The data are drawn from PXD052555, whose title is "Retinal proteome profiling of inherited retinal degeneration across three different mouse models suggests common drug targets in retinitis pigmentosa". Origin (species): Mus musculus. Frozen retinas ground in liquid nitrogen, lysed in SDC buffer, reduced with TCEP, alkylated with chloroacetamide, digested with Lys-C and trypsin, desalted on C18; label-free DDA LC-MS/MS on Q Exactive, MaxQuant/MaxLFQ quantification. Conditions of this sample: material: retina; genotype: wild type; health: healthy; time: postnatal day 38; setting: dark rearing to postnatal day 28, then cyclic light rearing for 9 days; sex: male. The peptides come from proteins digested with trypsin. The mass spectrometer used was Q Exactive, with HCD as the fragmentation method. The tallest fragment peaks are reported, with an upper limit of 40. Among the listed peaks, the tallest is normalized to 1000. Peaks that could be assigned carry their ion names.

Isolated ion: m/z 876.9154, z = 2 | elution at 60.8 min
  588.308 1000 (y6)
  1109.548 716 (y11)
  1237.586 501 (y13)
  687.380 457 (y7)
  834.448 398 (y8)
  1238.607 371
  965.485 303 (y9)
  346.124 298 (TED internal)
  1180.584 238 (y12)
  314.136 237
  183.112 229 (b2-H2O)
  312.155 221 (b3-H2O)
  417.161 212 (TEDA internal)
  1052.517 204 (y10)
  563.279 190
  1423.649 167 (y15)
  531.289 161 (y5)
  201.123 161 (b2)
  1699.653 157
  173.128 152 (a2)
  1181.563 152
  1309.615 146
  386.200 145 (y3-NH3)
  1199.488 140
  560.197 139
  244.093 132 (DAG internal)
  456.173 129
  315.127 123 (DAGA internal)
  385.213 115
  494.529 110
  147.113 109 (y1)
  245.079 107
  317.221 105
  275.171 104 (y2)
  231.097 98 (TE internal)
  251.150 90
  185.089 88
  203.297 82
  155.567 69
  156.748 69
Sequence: VTEDAGAGSMFVGGAQQK [99%]
Chemical formula: C73H117N21O27S
Precursor mass error: +0.8 ppm
Share of listed intensity explained: 71%
Species: Mus musculus
Measured neutral mass: 1751.816 Da